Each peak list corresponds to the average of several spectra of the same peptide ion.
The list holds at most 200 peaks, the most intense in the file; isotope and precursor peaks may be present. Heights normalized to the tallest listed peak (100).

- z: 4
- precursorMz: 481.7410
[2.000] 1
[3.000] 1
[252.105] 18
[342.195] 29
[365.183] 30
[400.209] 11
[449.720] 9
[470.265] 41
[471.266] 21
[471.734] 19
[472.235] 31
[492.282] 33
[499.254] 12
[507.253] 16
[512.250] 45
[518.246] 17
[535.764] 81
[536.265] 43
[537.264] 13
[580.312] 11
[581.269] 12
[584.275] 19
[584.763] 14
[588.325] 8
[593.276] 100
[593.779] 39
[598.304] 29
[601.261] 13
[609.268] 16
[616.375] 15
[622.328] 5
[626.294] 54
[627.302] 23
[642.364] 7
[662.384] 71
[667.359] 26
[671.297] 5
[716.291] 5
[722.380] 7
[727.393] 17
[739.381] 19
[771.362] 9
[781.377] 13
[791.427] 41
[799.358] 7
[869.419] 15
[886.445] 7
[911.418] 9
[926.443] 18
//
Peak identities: 252.105: b3, 342.195: y6++, 365.183: b4, 470.265: y4, 471.266: y4 iso1, 471.734: y9++, 507.253: y10++, 512.250: b5, 535.764: y11++, 536.265: y11++ iso1, 584.275: y12-H2O++, 584.763: y12-NH3++, 593.276: y12++, 593.779: y12++ iso1, 598.304: a6, 609.268: b6-NH3, 626.294: b6, 627.302: b6 iso1, 739.381: b7, 771.362: y15-H2O++, 781.377: y7-NH3, 911.418: b9
Call: GGHIFNLDGAGSDGRPTPR, probability 0.99
Mods: none
Calculated mass: 1922.9347 Da
Order not shown by the fragments: G1-H3, G11-D13, G14-R15, P16-R19

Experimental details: Origin (species): Zea mays. The method of fragmentation was CID.